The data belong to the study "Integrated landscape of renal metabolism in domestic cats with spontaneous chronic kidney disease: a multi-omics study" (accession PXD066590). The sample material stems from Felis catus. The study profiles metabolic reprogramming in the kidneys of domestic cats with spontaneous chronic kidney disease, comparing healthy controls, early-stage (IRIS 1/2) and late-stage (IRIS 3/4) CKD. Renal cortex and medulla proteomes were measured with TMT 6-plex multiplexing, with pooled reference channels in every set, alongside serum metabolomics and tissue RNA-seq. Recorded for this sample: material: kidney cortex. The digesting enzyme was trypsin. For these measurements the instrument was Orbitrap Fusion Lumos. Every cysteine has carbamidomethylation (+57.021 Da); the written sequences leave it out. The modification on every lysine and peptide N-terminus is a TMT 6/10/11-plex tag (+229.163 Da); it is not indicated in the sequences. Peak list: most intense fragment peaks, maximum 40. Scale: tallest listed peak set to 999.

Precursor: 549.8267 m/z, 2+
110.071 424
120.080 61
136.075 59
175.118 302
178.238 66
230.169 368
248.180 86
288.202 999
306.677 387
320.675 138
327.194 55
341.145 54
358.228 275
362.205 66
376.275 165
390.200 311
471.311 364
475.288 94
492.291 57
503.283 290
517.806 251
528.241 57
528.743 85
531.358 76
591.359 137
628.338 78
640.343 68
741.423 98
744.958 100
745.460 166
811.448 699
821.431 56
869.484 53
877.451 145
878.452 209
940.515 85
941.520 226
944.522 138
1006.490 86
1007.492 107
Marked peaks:
y1	175.118
intact tag	230.169
y2	288.202
int. PQD	341.145
b1	358.228
b2	471.311
y5	628.338
y6	741.423
b5	811.448
Assignment: QLPQDLR
Estimated confidence: 99%
Modified residues: only the fixed ones | Chemical formula: C45[13C]4H84N13[15N]O14 | Error: -0.7 ppm | Explained intensity: 43% | Bond coverage: 4 of 6 | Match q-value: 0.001 | Protein match: Enoyl-CoA hydratase domain-containing protein 3, mitochondrial (ECHDC3, A0ABI7XWY7) | Precursor neutral mass: 1097.639 Da | Order taken from the database: P3-D5